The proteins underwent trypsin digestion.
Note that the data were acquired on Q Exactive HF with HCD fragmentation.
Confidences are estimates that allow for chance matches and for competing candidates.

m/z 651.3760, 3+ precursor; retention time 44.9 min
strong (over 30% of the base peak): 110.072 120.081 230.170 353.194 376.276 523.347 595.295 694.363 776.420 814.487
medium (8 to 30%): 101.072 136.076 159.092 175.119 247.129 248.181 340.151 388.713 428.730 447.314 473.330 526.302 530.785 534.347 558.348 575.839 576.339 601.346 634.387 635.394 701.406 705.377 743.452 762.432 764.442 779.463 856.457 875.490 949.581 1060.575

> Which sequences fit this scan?
  [+229.1629]-LSQM[+15.9949]AVQGLQQFK[+229.1629] (prob. 99%)

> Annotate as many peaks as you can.
101.072 -> Q immonium, 120.081 -> F immonium, 230.170 -> intact tag, 376.276 -> y1, 523.347 -> y2, 558.348 -> b3, 634.387 -> y3-NH3, 705.377 -> b4, 762.432 -> y4-NH3, 776.420 -> b5, 779.463 -> y4, 875.490 -> b6, 949.581 -> y6, 1060.575 -> b8